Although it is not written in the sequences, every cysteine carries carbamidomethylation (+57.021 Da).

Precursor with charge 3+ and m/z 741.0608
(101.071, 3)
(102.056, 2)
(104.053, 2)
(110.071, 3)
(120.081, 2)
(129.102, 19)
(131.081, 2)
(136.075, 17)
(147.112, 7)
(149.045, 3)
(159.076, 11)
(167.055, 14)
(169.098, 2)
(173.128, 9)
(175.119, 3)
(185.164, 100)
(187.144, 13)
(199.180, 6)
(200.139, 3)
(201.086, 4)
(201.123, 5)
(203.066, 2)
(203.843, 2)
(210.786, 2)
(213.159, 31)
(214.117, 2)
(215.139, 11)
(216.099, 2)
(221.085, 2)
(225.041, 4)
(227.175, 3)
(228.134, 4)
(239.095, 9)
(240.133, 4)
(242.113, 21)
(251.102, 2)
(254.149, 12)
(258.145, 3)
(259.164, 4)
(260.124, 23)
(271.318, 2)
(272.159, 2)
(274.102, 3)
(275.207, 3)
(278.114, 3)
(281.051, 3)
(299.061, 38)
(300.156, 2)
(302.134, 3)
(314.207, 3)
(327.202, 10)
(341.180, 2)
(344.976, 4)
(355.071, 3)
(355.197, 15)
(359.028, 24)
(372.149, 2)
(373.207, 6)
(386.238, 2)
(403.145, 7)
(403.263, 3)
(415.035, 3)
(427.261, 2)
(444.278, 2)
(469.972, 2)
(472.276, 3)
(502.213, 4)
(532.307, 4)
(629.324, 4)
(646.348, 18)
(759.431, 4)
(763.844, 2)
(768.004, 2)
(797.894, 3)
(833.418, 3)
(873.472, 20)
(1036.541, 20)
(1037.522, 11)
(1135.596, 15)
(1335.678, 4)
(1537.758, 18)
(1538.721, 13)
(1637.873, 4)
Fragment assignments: y1 = 147.112 | y2 = 275.207 | y3 = 403.263 | y4 = 532.307 | y5 = 646.348 | y6 = 759.431 | y7 = 873.472 | y8 = 1036.541 | y9 = 1135.596 | y11 = 1335.678 | y13 = 1537.758 | b2 = 213.159 | b3 = 314.207 | b5 = 472.276 | y1-H2O = 129.102 | y3-NH3 = 386.238 | y4-NH3²⁺ = 258.145 | y5-NH3 = 629.324 | a2 = 185.164 | a5 = 444.278 | int(TG-CO) = 131.081 | int(TG) = 159.076 | int(IT-CO) = 187.144 | int(NI-CO) = 200.139 | int(AE) = 201.086 | int(SD) = 203.066 | int(IT) = 215.139 | int(NI) = 228.134 | int(TGT-H2O) = 242.113 | int(ITG-H2O) = 254.149 | int(TGT) = 260.124 | int(ITG) = 272.159 | int(SDA) = 274.102 | int(YN) = 278.114 | int(AEV) = 300.156 | int(VSD) = 302.134 | int(NEQ) = 372.149 | int(ITGT) = 373.207 | int(SDAE) = 403.145 | Q immonium = 101.071 | E immonium = 102.056 | Y immonium = 136.075
Ranking: {"VITGTLVSDAEVYNINEQKK": 0.99}
Mods: none
Theoretical neutral mass: 2220.1638 Da
Intensity explained: 65%
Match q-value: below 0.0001
Stretches of unproven order: V1-I2, G4-T5, L6-V7, S8-D9, A10-E11

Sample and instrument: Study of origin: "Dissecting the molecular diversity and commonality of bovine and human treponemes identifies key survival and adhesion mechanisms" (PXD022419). The protease here was trypsin. Spectra from Q Exactive.